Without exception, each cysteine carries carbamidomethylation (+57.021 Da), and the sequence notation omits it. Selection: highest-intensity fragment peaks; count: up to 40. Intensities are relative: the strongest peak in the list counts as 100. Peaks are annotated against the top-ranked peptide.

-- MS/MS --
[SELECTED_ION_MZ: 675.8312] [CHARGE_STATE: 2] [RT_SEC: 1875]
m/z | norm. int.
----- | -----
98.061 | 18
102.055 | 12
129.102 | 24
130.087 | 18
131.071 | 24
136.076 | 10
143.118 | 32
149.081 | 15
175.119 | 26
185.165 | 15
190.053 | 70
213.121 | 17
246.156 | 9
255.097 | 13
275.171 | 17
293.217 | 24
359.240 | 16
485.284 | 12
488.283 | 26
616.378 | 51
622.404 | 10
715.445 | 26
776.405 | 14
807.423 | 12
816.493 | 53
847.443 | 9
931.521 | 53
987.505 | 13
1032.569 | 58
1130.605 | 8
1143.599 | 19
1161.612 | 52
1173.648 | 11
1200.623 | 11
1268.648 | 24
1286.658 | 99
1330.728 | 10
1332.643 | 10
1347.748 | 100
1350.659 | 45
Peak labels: 175.119 -> y1, 246.156 -> y2, 359.240 -> y3, 488.283 -> y4, 616.378 -> y5, 715.445 -> y6, 816.493 -> y7, 931.521 -> y8, 1032.569 -> y9, 1161.612 -> y10, 190.053 -> b1, 1143.599 -> y10-H2O, 255.097 -> b2-CH4SO, 1350.659 -> prec, 102.055 -> E immonium
Top candidate: (ac)-M(ox)ETDTVKEIAR
Confidence: 0.99
Modified residues: acetylation on the N-terminus and oxidation on M1; Chemical formula: C55H95N15O22S; Monoisotopic mass: 1349.6497 Da; Mass error: -1.4 ppm; Explained intensity: 49%; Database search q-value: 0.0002; From protein: TOG domain-containing protein (LOC112289069, A9RIM7); Position in protein: 1-11; Observed mass: 1349.648 Da; Order not fixed by the main ion series: none

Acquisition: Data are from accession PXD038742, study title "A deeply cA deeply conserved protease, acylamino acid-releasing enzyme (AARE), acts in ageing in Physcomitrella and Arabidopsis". Conditions of this sample: organism: Physcomitrella patens. Protease used: trypsin. Acquired on Q Exactive.